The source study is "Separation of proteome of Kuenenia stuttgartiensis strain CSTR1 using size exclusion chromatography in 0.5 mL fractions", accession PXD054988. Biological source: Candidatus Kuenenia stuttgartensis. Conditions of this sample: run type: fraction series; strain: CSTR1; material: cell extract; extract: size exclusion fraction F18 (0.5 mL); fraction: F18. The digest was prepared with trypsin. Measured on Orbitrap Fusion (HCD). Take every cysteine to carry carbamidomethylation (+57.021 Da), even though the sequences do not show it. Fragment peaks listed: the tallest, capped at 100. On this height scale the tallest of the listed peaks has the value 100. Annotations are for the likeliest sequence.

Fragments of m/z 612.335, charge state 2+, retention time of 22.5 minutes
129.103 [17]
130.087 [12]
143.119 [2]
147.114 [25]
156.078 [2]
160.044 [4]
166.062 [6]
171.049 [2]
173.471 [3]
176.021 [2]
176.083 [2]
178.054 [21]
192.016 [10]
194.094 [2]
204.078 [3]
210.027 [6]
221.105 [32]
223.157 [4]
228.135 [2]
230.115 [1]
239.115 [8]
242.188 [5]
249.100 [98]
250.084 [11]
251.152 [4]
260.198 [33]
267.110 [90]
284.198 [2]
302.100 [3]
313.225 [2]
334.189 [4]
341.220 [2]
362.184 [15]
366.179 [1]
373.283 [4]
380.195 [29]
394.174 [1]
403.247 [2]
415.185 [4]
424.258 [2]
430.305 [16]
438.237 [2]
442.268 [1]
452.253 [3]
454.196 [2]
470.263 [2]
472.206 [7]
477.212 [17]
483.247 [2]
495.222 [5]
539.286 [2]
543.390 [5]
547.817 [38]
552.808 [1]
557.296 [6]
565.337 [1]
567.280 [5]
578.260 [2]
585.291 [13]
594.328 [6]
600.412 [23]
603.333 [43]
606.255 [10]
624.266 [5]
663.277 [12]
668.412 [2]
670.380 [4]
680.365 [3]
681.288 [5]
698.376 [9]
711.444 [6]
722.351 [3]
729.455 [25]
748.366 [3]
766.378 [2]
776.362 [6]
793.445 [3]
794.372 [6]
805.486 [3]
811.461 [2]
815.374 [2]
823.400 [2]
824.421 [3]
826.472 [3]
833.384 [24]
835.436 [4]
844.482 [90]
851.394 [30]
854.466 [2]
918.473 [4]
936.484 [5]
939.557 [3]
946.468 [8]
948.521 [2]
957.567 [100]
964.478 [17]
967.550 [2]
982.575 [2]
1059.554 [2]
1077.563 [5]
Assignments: y1-H2O (129.10), y1-NH3 (130.09), y1 (147.11), internal HI-CO (223.16), internal GLG (228.14), a2 (239.12), y2-H2O (242.19), b2-H2O (249.10), internal HI (251.15), y2 (260.20), b2 (267.11), internal LGI (284.20), internal DEG (302.10), internal GLGI (341.22), b3-H2O (362.18), internal HID (366.18), y3 (373.28), b3 (380.20), internal IDEG (415.19), y4 (430.31), b4-H2O (477.21), b4 (495.22), b10^2 (539.29), y5 (543.39), y10^2 (547.82), y6 (600.41), precursor-H2O^2 (603.33), b5-H2O (606.26), b5 (624.27), b6-H2O (663.28), b6 (681.29), y7-H2O (711.44), y7 (729.46), a7 (766.38), b7-H2O (776.36), b7 (794.37), a8 (823.40), y8-H2O (826.47), b8-H2O (833.38), y8 (844.48), b8 (851.39), a9 (936.48), y9-H2O (939.56), b9-H2O (946.47), y9 (957.57), b9 (964.48), b10-H2O (1059.55), b10 (1077.56)
First choice: EHIDEGLGILK - high, 99%
Mods: none
Bond coverage: 10 of 10
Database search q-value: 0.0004
From protein: Acetylornithine aminotransferase (argD, Q1PX83)
Location: 377-387
Organism: Kuenenia stuttgartiensis